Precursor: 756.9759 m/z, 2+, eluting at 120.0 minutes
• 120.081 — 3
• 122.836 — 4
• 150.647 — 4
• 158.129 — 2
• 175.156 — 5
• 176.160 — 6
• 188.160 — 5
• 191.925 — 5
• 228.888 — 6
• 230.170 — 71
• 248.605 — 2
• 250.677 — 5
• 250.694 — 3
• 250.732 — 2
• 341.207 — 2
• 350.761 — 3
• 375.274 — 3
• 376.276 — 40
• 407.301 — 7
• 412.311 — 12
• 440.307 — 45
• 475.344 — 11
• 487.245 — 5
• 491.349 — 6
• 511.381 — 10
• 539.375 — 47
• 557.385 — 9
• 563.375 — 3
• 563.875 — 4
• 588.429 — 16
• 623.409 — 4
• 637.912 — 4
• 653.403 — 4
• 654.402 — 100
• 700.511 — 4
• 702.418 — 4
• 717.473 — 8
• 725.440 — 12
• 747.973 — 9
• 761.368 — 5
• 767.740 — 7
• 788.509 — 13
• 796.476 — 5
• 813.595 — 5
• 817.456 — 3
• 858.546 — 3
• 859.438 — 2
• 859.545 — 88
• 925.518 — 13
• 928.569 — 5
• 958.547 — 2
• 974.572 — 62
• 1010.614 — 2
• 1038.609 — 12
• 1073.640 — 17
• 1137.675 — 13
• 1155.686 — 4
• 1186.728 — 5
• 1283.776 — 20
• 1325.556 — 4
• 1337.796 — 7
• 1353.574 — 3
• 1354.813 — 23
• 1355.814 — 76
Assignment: [TMT6plex]-PLVN[Deamidated]AAELVK[TMT6plex]
Chance of being right: 99%
PTMs: a TMT 6/10/11-plex tag on the N-terminus, deamidation on N4 and a TMT 6/10/11-plex tag on K10 | Elemental formula: C64[13C]8H123N13[15N]2O19 | Intensity explained: 68% | Bonds covered: 9 of 9 | Source protein: Class II fructose-1,6-bisphosphate aldolase (fba, A0A0D6UFA6) | Measured neutral mass: 1511.937 Da
Assignments: tag ion 230.170, y1 376.276, a2 412.311, b2 440.307, y2 475.344, a3 511.381, b3 539.375, y3 588.429, b4 654.402, y4 717.473, b5 725.440, p-18^2+ 747.973, y5 788.509, b6 796.476, y6 859.545, b7 925.518, y7 974.572, a8 1010.614, b8 1038.609, y8 1073.640, b9 1137.675, y9 1186.728

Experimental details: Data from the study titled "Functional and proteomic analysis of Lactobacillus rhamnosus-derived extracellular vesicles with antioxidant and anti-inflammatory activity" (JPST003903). The sample is from Lacticaseibacillus rhamnosus. Digestion protease: trypsin. The technique used to fragment the peptides was HCD.